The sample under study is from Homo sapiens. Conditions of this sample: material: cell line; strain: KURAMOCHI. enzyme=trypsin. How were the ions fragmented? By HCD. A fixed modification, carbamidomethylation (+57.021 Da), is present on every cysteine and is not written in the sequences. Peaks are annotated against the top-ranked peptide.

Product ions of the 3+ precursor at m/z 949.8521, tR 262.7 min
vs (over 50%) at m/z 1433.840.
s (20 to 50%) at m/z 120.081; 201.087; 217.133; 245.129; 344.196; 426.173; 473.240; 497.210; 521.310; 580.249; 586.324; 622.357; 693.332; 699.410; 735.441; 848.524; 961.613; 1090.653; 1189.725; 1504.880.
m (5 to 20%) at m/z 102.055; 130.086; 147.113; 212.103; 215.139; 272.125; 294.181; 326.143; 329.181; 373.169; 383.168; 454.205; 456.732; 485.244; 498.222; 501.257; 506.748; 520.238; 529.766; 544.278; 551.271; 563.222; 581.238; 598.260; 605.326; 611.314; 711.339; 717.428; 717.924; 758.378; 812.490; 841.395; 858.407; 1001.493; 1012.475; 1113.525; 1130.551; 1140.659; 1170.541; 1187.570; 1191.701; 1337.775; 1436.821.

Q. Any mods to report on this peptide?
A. Yes, it bears carbamylation on the N-terminus.

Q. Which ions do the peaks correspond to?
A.
147.11,y1
294.18,y2
521.31,y4
622.36,y5
735.44,y6
848.52,y7
961.61,y8
1090.65,y9
1189.73,y10
1433.84,y12
717.43,y12^2
1504.88,y13
426.17,b4
497.21,b5
598.26,b6
711.34,b7
858.41,b8
130.09,y1-NH3
605.33,y5-NH3
580.25,b6-H2O
581.24,b6-NH3
693.33,b7-H2O
841.40,b8-NH3
1012.48,b10-H2O
201.09,internal-AE
212.10,internal-PN
215.14,internal-TL
217.13,internal-PF-CO
245.13,internal-PF
272.13,internal-AAE
329.18,internal-LTN
344.20,internal-PFV
373.17,internal-TAAE
473.24,internal-PFVE
586.32,internal-PFVEI
611.31,internal-PNNATL
699.41,internal-PFVEIL
102.06,immonium E
120.08,immonium F
717.92,y12^2 M+1

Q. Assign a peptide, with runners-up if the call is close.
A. [+43.0058]-GPNNATLFTAAEIAPFVEILLTNLFK [0.99]